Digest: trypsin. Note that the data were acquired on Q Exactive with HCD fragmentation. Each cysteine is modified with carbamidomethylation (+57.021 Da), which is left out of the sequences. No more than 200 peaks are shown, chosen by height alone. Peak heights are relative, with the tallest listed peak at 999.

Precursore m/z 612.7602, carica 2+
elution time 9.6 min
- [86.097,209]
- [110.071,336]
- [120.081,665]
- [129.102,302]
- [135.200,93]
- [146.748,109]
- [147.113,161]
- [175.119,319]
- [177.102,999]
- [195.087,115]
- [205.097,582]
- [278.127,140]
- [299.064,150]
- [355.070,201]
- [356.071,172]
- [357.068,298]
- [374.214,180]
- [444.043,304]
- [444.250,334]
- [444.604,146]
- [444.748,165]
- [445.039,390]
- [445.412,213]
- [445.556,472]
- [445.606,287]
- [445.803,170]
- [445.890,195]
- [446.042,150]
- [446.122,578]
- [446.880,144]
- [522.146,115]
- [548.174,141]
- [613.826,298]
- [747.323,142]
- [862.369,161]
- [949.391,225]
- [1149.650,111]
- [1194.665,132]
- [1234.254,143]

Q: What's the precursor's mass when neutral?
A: 1223.506 Da. Working: subtract the proton mass 1.00728 from the m/z, then multiply by 2.

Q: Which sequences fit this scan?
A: {"GFASDEEDAQR": "very strong, 99%"}

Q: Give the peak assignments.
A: a2 = 177.102, imm F = 120.081, b2 = 205.097, y1 = 175.119, y8 = 949.391, y3 = 374.214, y6 = 747.323

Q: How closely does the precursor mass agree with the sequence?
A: By calculation the m/z is 612.7600, which means an error of +0.3 ppm.

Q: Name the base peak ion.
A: Peak at m/z 177.102, assigned a2: the first 2 residues (GF), charge 1+, minus CO.

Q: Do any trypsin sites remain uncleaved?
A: No.